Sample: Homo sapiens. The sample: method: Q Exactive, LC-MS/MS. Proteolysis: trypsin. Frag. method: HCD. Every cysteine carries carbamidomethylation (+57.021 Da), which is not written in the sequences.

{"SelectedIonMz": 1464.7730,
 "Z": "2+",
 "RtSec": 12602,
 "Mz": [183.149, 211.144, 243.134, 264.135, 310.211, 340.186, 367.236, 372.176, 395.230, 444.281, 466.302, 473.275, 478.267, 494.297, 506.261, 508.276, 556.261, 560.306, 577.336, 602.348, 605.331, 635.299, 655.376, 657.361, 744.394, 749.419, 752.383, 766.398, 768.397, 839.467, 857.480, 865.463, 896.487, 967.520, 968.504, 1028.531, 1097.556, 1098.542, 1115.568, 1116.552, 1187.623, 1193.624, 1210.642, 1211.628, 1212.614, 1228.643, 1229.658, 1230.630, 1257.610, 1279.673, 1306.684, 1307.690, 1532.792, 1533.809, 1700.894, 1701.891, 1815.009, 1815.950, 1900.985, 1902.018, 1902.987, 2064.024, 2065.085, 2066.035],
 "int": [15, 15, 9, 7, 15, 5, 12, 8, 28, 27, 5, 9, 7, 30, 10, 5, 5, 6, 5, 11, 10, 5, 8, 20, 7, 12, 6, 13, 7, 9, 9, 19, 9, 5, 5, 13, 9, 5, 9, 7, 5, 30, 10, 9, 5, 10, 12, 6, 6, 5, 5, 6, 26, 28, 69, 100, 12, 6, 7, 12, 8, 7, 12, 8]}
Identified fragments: {"y4": 444.281, "y6 +GT": 602.348, "y7 +F": 749.419, "y8 +F": 896.487, "y9 +A": 967.520, "y11 +PE": 1193.624, "y12 +L": 1306.684, "y14 +PE": 1532.792, "y16 +PA": 1700.894, "y18 +SL": 1900.985, "b2 +IE": 243.134, "b3 +E": 372.176, "b5 +PS": 556.261, "b7 +PI": 766.398, "b8 +V": 865.463, "b9 +Y": 1028.531, "b10 +S": 1115.568, "b11 +L": 1228.643, "b6-H2O": 635.299, "b10-H2O": 1097.556, "b11-H2O": 1210.642, "b12-H2O": 1307.690, "int. PIV": 310.211, "int. PEL": 340.186, "int. PSPI": 395.230, "int. PIVY": 473.275, "int. PSPIV": 494.297, "int. PAPEL": 508.276, "int. PIVYS": 560.306, "int. PAPELP": 605.331, "int. PSPIVY": 657.361, "y14+i": 1533.809, "y16+i": 1701.891}
Leading candidate: IEEPSPIVYSLPAPELPEAFFGTPISK
Assignment confidence: 0.99
PTMs: none | Mass error: +3.6 ppm | Matched intensity: 70% | Organism: Homo sapiens | Neutral mass: 2927.531 Da | Stretches of unproven order: I1-E2, P4-S5, P6-I7, P12-A13, P14-E15, P17-E18, G22-T23, P24-K27